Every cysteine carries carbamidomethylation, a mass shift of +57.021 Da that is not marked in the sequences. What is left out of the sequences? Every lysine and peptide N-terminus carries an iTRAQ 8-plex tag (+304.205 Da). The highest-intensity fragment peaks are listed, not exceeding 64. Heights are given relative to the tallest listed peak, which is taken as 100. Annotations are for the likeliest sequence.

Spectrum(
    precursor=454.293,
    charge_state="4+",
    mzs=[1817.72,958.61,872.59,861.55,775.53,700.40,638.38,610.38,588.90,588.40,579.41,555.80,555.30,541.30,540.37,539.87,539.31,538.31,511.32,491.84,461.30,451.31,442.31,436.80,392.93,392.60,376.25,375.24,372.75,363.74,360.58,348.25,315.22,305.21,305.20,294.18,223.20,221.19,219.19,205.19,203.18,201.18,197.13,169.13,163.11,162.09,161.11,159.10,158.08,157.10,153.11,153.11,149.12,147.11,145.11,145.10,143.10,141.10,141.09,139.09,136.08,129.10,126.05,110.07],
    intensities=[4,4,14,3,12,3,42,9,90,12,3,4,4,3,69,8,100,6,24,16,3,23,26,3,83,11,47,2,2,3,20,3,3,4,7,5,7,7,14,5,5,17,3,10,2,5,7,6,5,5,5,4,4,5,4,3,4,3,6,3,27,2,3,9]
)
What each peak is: {"y1 +K": 451.31, "y2^2 +K": 442.31, "y3^2 +V": 491.84, "y4^2 +P": 540.37, "y4^3": 360.58, "y5^2 +P": 588.90, "y5^3": 392.93, "b1 +A": 376.25, "b2 +Y": 539.31, "b3 +V": 638.38, "a1": 348.25, "a2": 511.32, "a3": 610.38, "int VP-CO": 169.13, "int VP": 197.13, "int VPP": 294.18, "imm(Y)": 136.08, "intact tag": 305.21}
Leading candidate: AYVPPVKK
Assignment confidence: confident, 99%
Alternative assignments: none found
Formula: C65[13C]21H144N19[15N]3O19
Calculated mass: 1813.1594 Da

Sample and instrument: The sample analysed here came from Phaeodactylum tricornutum. Acquired on LTQ Orbitrap Velos.